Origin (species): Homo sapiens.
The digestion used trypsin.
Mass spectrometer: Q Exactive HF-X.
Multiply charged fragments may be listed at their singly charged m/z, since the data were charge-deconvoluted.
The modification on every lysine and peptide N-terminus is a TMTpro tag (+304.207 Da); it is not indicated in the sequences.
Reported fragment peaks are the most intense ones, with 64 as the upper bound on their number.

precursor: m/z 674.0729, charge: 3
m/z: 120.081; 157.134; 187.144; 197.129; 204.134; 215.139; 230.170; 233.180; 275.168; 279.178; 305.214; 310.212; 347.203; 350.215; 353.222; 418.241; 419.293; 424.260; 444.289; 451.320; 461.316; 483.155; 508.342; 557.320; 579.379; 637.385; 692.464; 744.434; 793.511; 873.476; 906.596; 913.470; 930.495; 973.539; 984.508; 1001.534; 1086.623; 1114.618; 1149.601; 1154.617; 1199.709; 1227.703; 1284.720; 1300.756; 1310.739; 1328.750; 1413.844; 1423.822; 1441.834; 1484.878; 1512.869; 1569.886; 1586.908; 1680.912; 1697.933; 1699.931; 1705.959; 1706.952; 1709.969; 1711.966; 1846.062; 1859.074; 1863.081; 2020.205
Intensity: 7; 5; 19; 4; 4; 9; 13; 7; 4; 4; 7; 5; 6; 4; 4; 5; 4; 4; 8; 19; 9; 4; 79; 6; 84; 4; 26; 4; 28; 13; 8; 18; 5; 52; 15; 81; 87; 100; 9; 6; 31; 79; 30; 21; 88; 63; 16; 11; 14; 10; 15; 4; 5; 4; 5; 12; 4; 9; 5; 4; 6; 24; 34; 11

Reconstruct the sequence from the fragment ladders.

Precursor (3+) at m/z 674.0729: neutral mass 2019.197 Da.

y ladder from the C-terminus, baseline water + proton = 19.018:
y1 451.320: +432.302 = K(+304.21)
y2 508.342: +57.022 = G
y3 579.379: +71.037 = A
y4 692.464: +113.085 = L/I
y5 793.511: +101.047 = T
y6 906.596: +113.085 = L/I
What is left from the last y ion to MH+: 1113.61 = a gap, left open

b fragments, read from the N-terminus, starting with one proton (1.007):
b1 461.316: +460.309 = R with the terminal +304.21
b? 744.434: +283.118 = possibly P + W (order not shown)
b? 873.476: +129.042 = E
b? 930.495: +57.019 = G
b? 1001.534: +71.039 = A
b? 1114.618: +113.084 = L/I
b? 1227.703: +113.085 = L/I
b? 1328.750: +101.047 = T
b? 1441.834: +113.084 = L/I
b? 1512.869: +71.035 = A
b? 1569.886: +57.017 = G
Beyond the last b ion, up to the whole peptide (MH+, less water): 432.31 = K(+304.21)

The steps fix R<283.118>EGALLTLAGK, where a mass stands for residues that they leave open. Leu and Ile weigh the same, so both are written L.

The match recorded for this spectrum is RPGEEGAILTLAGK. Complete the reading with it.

Gap 283.118 -> PGE (283.117)
Calculated mass 2019.197 Da; observed 2019.197 Da.

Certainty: 99%
Peak assignments: 1114.618 is b8+; 1310.739 is b10-H2O+; 1086.623 is a8+; 579.379 is y3+; 1001.534 is b7+; 1227.703 is b9+; 508.342 is y2+; 1328.750 is b10+; 973.539 is a7+; 1199.709 is a9+; 793.511 is y5+; 692.464 is y4+; 1300.756 is a10+; 187.144 is internal-LT-CO; 451.320 is y1+; 913.470 is b6-NH3+; 1413.844 is a11+; 984.508 is b7-NH3+; 1512.869 is b12+; 1441.834 is b11+; 873.476 is b5+; 2020.205 is precursor+; 1423.822 is b11-H2O+; 1484.878 is a12+; 215.139 is internal-LT; 461.316 is b1+; 906.596 is y6+; 305.214 is tag ion; 930.495 is b6+; 744.434 is b4+; 197.129 is internal-LT-H2O; 1569.886 is b13+